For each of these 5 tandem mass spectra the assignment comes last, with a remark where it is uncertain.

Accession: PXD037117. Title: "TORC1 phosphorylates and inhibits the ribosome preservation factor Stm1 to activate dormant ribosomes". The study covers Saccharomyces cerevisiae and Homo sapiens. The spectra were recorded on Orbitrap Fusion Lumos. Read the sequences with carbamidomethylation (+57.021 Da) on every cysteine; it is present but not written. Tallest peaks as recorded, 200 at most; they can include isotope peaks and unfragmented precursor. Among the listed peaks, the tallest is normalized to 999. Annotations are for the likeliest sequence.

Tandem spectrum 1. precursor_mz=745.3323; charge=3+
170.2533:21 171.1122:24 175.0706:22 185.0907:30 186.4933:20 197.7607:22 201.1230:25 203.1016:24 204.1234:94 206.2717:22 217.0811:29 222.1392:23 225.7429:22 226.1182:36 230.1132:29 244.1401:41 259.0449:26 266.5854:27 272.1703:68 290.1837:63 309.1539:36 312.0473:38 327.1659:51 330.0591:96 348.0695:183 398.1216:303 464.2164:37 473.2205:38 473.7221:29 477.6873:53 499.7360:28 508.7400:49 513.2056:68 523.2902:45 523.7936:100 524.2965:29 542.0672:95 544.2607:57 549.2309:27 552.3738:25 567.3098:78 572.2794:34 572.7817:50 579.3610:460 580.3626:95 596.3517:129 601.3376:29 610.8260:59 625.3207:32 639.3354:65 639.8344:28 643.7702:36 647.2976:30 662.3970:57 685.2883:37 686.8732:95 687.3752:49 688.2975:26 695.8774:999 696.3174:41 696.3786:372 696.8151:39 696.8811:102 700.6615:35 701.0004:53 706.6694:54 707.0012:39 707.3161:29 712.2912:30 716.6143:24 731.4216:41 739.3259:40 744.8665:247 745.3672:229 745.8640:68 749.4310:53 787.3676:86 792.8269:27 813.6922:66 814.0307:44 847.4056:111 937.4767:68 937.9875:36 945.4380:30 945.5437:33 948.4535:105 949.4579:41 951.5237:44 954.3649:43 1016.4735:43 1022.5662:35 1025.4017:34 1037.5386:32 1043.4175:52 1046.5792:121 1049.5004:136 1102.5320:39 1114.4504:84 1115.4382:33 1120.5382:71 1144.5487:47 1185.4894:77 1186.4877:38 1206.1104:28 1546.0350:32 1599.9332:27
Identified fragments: [(272.1703, "y2"), (579.3610, "y5"), (290.1837, "y5 2+"), (847.4056, "y7"), (948.4535, "y8"), (1049.5004, "y9"), (1120.5382, "y10"), (175.0706, "b2"), (1043.4175, "b10"), (1114.4504, "b11"), (1185.4894, "b12"), (643.7702, "b13 2+"), (662.3970, "y6-H3PO4"), (749.4310, "y7-H3PO4"), (951.5237, "y9-H3PO4"), (1022.5662, "y10-H3PO4"), (1102.5320, "y10-H2O"), (688.2975, "b7-H3PO4"), (787.3676, "b8-H3PO4"), (954.3649, "b9-H2O"), (477.6873, "b9-H2O 2+"), (945.4380, "b10-H3PO4"), (1025.4017, "b10-H2O"), (473.2205, "b10-H3PO4 2+"), (513.2056, "b10-H2O 2+"), (1016.4735, "b11-H3PO4"), (508.7400, "b11-H3PO4 2+"), (544.2607, "b12-H3PO4 2+"), (685.2883, "b14-H2O 2+"), (739.3259, "precursor-H2O 3+"), (230.1132, "int SAA"), (473.7221, "b10-H3PO4 2+ M+1"), (580.3626, "y5 M+1"), (949.4579, "y8 M+1"), (1115.4382, "b11 M+1"), (1186.4877, "b12 M+1")]
Best hit: SSSSRNS(ph)VSAAATTST(ph)PPLPR
Match confidence: 0.30
Not ruled out: SSS(ph)SRNSVSAAATTST(ph)PPLPR (0.25); SSSS(ph)RNSVSAAATTST(ph)PPLPR (0.20); S(ph)SSSRNSVSAAATTST(ph)PPLPR (0.10)

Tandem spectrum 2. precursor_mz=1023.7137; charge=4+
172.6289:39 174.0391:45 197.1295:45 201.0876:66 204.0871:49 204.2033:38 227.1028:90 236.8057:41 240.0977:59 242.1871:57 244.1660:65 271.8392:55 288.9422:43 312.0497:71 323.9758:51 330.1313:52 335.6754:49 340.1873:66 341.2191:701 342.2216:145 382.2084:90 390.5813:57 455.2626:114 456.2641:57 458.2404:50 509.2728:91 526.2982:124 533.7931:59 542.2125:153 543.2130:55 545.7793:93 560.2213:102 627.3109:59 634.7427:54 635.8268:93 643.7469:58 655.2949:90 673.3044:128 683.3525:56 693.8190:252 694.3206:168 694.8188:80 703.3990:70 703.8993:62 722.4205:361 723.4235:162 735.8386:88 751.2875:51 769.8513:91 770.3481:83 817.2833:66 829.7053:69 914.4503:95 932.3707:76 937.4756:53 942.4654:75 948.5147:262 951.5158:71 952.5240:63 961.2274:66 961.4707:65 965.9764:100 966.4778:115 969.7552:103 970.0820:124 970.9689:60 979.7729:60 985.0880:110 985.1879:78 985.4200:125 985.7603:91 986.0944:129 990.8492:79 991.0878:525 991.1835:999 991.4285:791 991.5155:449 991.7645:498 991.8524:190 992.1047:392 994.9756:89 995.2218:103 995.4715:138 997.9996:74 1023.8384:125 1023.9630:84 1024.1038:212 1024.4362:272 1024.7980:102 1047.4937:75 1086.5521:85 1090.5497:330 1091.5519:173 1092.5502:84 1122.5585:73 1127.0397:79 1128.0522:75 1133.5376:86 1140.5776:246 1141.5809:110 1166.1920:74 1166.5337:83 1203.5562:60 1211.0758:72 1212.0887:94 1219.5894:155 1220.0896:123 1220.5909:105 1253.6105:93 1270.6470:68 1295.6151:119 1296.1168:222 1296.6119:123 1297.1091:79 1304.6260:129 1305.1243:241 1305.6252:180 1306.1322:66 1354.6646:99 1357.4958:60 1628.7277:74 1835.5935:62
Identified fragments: no assignments
Best hit: unassigned

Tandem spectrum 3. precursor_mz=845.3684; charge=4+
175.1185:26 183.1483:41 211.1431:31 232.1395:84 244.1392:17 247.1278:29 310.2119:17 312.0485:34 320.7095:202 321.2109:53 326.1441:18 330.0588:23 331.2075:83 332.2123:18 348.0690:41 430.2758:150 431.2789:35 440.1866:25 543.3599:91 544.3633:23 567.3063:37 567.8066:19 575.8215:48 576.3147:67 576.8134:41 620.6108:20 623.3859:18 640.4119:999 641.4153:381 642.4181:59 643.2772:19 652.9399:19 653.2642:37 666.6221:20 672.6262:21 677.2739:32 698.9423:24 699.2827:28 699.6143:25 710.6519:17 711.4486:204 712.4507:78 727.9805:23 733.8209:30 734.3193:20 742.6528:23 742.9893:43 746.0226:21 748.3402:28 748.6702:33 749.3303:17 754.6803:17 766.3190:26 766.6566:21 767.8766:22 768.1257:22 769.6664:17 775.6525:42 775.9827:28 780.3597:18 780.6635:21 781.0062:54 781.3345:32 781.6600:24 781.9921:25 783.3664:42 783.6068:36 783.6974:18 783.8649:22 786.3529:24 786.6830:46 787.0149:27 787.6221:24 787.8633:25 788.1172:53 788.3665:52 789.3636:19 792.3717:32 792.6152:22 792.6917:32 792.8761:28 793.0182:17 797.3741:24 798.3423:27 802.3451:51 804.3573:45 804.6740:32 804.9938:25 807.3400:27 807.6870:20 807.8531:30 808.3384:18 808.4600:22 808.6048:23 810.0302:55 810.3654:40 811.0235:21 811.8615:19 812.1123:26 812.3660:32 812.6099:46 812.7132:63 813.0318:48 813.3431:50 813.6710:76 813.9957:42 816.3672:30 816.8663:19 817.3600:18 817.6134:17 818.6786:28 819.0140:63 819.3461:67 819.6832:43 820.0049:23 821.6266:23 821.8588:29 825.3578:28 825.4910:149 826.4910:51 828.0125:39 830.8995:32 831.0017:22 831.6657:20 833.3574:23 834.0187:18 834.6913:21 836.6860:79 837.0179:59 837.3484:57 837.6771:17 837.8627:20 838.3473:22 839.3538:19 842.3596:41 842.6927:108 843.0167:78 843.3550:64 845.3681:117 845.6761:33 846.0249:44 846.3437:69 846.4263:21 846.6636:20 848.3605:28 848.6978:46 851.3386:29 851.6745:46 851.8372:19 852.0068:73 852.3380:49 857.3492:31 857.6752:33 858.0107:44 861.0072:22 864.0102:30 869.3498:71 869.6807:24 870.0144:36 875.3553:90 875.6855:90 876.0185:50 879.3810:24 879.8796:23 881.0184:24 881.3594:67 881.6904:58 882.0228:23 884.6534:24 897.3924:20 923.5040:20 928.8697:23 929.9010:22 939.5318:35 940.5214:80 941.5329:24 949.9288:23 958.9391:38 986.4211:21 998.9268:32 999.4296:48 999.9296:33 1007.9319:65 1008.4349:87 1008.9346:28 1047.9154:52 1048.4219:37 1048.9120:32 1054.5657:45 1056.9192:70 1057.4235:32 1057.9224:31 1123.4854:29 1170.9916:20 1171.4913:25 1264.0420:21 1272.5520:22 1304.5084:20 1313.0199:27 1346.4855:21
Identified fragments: no assignments
Best hit: none found

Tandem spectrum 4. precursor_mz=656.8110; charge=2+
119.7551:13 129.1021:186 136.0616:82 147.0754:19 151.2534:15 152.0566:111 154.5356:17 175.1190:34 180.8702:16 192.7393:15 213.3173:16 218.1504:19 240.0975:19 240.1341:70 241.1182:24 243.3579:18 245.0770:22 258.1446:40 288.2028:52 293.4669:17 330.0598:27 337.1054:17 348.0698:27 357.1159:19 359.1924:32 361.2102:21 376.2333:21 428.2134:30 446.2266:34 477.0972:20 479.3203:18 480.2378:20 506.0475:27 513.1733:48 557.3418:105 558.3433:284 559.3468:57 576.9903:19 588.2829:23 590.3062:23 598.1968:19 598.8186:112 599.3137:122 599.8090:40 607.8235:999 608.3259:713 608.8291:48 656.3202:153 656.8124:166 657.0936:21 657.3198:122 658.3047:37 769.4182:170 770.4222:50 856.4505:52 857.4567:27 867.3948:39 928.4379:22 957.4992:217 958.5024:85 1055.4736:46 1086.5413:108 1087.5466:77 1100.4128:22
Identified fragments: [(175.1190, "y1"), (288.2028, "y2"), (867.3948, "y7"), (1055.4736, "y9"), (258.1446, "b2"), (359.1924, "b3"), (446.2266, "b4"), (557.3418, "y5-H3PO4"), (769.4182, "y7-H3PO4"), (856.4505, "y8-H3PO4"), (957.4992, "y9-H3PO4"), (1086.5413, "y10-H3PO4"), (240.1341, "b2-H2O"), (241.1182, "b2-NH3"), (428.2134, "b4-H2O"), (607.8235, "precursor-H3PO4 2+"), (656.8124, "precursor 2+"), (608.3259, "precursor-H3PO4 2+ M+1"), (608.8291, "precursor-H3PO4 2+ M+2"), (657.3198, "precursor 2+ M+1"), (770.4222, "y7-H3PO4 M+1"), (857.4567, "y8-H3PO4 M+1"), (958.5024, "y9-H3PO4 M+1"), (1087.5466, "y10-H3PO4 M+1")]
Best hit: KETSPDSIS(ph)IR
Match confidence: 0.55
Not ruled out: KETSPDS(ph)ISIR (0.40)

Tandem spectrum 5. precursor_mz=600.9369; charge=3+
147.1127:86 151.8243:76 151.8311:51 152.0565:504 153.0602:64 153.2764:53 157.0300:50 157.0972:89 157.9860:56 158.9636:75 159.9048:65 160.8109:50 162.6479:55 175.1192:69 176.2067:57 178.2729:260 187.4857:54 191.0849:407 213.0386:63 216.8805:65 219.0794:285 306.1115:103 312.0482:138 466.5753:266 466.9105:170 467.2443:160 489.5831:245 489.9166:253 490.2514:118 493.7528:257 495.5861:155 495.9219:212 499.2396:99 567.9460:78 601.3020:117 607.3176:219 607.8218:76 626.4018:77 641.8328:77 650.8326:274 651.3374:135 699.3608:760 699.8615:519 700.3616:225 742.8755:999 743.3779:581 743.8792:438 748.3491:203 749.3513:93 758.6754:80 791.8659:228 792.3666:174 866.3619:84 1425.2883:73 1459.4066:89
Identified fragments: no assignments
Best hit: not identified